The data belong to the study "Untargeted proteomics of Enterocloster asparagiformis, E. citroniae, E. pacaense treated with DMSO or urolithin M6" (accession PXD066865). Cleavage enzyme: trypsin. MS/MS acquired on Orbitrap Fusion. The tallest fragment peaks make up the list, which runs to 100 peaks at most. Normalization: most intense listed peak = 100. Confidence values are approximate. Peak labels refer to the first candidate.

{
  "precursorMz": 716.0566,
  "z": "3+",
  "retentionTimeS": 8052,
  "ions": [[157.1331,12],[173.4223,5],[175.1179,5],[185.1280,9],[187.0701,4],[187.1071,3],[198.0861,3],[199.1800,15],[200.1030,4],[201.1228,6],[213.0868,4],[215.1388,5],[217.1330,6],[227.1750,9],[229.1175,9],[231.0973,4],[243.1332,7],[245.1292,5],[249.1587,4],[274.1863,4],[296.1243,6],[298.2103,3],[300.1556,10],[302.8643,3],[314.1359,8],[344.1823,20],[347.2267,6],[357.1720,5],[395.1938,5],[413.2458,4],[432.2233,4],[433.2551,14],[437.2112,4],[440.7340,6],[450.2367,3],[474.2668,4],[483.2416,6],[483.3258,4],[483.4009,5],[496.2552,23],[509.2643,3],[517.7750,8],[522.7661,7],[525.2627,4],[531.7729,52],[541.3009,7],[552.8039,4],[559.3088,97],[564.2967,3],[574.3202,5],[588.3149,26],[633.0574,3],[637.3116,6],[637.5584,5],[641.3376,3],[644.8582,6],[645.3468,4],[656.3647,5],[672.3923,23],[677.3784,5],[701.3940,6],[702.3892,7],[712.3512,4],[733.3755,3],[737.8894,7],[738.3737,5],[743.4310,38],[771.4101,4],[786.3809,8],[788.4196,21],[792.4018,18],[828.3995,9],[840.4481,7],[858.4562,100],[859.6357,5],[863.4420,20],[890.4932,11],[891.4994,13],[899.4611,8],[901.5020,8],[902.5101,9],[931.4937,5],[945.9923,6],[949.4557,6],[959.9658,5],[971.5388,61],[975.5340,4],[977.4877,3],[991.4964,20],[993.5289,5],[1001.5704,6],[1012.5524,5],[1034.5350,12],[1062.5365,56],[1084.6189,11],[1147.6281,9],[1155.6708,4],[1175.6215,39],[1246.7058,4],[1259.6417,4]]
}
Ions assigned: {"157.1331": "int. AL-CO", "185.1280": "int. AL", "187.0701": "int. N(+0.98)A", "199.1800": "int. LI-CO", "200.1030": "int. AQ", "201.1228": "int. TV", "213.0868": "int. PD", "217.1330": "b3++", "227.1750": "int. LI", "229.1175": "int. ID", "245.1292": "int. PF", "249.1587": "a2+", "296.1243": "int. PDT-H2O", "298.2103": "int. ALI", "300.1556": "int. IDA", "314.1359": "int. PDT", "347.2267": "y3+", "432.2233": "b7++", "433.2551": "b3+", "496.2552": "b8++", "522.7661": "b9-H2O++", "531.7729": "b9++", "541.3009": "y5-H2O+", "559.3088": "y5+", "564.2967": "int. YRPF", "588.3149": "b10++", "644.8582": "b11++", "672.3923": "y6+", "677.3784": "b5+", "737.8894": "b13++", "743.4310": "y7+", "792.4018": "b6+", "840.4481": "y8-H2O+", "858.4562": "y8+", "863.4420": "b7+", "971.5388": "y9+", "991.4964": "b8+", "1062.5365": "b9+", "1084.6189": "y10+", "1147.6281": "a10+", "1155.6708": "y11+", "1175.6215": "b10+"}
Potential peptides:
1) LYRPFN(+0.98)AQALIDAIPDTVK [0.99]
Modifications: deamidation on N6; Elemental formula: C99H156N24O29; Precursor error: +0.4 ppm; Bond coverage: 12 of 18; Protein match: Pyruvate:ferredoxin (Flavodoxin) oxidoreductase (nifJ, A0ABV1D9L2); Measured neutral mass: 2145.148 Da; Residues the ladder does not order: L1-R3, P4-F5, P15-D16, T17-K19